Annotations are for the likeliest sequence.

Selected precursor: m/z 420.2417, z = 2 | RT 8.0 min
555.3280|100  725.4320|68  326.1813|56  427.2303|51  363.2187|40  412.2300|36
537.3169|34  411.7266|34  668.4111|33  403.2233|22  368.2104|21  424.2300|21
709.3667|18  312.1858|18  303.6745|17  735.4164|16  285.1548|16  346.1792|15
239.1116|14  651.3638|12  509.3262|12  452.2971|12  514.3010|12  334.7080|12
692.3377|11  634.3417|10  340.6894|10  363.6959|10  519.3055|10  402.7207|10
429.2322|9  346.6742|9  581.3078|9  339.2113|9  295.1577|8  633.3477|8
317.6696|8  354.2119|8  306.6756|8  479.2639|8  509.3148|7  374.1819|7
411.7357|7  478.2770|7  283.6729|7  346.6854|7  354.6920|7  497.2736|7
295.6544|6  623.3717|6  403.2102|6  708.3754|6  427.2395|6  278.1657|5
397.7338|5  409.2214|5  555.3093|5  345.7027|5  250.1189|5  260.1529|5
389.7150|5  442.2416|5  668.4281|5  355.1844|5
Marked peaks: 239.1116: int. TH, 278.1657: y5²⁺, 285.1548: b3, 317.6696: b6-NH3²⁺, 326.1813: y3, 334.7080: y6²⁺, 346.1792: b7-NH3²⁺, 354.2119: y7-H2O²⁺, 354.6920: b7²⁺, 363.2187: y7²⁺, 409.2214: y4-H2O, 411.7266: prec-NH3²⁺, 412.2300: prec-NH3²⁺+i, 424.2300: int. KTHG, 427.2303: y4, 497.2736: b5-NH3, 514.3010: b5, 537.3169: y5-H2O, 555.3280: y5, 633.3477: b6-H2O, 634.3417: b6-NH3, 651.3638: b6, 668.4111: y6, 708.3754: b7, 725.4320: y7
Candidate sequences:
1. NGLKTHGL: 99%
Calculated mass: 838.4661 Da
Cleavages seen: 7 of 7
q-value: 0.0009
Measured neutral mass: 838.469 Da
Order not shown by the fragments: none

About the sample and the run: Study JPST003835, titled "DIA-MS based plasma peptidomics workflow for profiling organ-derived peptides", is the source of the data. The sample was obtained from Mus musculus. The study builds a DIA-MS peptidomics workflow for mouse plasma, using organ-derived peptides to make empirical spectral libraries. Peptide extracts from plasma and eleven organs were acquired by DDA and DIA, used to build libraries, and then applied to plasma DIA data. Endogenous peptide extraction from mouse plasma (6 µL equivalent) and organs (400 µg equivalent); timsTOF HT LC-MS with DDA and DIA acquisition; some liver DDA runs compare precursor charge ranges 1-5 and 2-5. Conditions of this sample: material: plasma; extract: endogenous peptide extract. No enzymatic digestion preceded the measurement of these peptides. Source instrument: timsTOF HT.